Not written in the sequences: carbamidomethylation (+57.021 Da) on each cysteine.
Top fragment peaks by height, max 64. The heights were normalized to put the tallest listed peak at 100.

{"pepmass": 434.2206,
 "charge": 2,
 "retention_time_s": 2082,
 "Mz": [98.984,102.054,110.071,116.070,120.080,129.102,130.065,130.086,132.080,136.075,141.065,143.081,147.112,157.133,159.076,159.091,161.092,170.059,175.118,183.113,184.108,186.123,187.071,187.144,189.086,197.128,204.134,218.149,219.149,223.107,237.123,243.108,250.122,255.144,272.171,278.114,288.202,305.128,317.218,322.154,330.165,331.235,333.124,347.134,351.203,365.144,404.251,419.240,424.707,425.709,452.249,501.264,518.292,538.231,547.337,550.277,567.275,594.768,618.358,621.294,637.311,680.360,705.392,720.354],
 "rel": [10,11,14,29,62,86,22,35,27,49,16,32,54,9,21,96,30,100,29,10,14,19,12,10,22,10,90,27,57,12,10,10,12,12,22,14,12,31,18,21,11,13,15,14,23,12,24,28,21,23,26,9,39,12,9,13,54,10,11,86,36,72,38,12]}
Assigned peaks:
147.112	y1 +K
204.134	y2 +G
317.218	y3 +I
404.251	y4 +S
518.292	y5 +N
129.102	y1-H2O
130.086	y1-NH3
186.123	y2-H2O
501.264	y5-NH3
322.154	a2
425.709	precursor-NH3^2+
347.134	int. YNS-H2O
365.144	int. YNS
136.075	imm(Y)
159.091	imm(W)
Best match: WYNSIGK (0.99)
Theoretical neutral mass: 866.4287 Da
Precursor error: -2.3 ppm
Share of listed intensity explained: 33%
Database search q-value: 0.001
Source protein: Microfibrillar-associated protein 3-like (MFAP3L, O75121)
Order not fixed by the main ion series: W1-Y2
Apparently also in the isolation window: STLDTFGK (2+, m/z 434.72): b2 189.086, y3 351.203, y4 452.249, y5 567.275, y6 680.360

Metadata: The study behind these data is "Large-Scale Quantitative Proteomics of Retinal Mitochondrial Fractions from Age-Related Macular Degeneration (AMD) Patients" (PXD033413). organism=Homo sapiens. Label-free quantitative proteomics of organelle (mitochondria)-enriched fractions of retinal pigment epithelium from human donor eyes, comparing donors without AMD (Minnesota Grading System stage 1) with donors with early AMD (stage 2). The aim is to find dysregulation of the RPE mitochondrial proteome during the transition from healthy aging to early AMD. Conditions of this sample: material: retinal pigment epithelium, organelle-enriched fraction; clinical group: no AMD (Minnesota Grading System stage 1). The proteins were cleaved with trypsin. These spectra were measured on Orbitrap Fusion Lumos.